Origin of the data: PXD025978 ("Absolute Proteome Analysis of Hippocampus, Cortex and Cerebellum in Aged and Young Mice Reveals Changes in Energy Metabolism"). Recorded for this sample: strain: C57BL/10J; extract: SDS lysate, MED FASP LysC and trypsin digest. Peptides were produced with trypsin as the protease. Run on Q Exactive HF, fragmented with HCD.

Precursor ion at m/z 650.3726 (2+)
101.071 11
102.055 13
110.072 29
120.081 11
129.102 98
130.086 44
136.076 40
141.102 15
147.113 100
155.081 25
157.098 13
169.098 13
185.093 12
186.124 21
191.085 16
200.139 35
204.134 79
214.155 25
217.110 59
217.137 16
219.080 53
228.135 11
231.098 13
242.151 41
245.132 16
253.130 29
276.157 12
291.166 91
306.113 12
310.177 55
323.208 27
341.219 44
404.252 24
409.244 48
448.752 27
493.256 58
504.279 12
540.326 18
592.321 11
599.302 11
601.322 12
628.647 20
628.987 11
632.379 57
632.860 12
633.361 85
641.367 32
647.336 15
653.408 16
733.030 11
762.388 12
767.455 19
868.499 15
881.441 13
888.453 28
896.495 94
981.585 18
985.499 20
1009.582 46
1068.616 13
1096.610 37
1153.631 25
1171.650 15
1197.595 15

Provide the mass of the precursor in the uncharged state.
1298.731 Da, the result of (m/z minus 1.00728) times 2.

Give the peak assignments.
147.113 [y1]; 204.134 [y2]; 291.166 [y3]; 404.252 [y4]; 647.336 [y6]; 540.326 [b5]; 653.408 [b6]; 767.455 [b7]; 896.495 [b8]; 448.752 [b8(2+)]; 1009.582 [b9]; 1096.610 [b10]; 1153.631 [b11]; 129.102 [y1-H2O]; 130.086 [y1-NH3]; 186.124 [y2-H2O]; 868.499 [a8]; 981.585 [a9]; 1068.616 [a10]; 641.367 [parent-H2O(2+)]; 101.071 [imm Q]; 102.055 [imm E]

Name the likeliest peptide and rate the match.
  AARLQINELSGK	almost certain, 99%

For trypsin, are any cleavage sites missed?
1 missed, following R3.

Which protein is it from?
Microtubule cross-linking factor 3 (Mtcl3, Q6NZL0), residues 705 to 716.

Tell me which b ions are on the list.
b5, b6, b7, b8, b9, b10 and b11.

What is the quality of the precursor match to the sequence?
The computed m/z is 650.3726; the error is therefore 0.0 ppm.